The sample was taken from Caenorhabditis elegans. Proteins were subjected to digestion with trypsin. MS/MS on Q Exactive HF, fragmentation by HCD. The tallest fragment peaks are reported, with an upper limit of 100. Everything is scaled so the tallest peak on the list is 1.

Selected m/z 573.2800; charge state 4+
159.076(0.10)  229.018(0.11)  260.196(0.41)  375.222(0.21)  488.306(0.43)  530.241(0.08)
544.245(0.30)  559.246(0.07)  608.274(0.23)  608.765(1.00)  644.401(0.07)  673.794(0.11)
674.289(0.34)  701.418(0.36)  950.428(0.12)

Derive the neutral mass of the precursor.
The m/z less the proton mass (1.00728), all multiplied by 4, is 2289.091 Da.

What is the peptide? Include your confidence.
TREGN(deam)DLYHEMIEGGVIDLK
Confidence: 0.90

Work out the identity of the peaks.
260.196	y2+
375.222	y3+
488.306	y4+
644.401	y6+
701.418	y7+
559.246	b5+
950.428	b8+
544.245	b9++
608.765	b10++
674.289	b11++

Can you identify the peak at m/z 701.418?
The annotation at m/z 701.418 is y7+, which stands for the last 7 residues (GGVIDLK), charge 1+.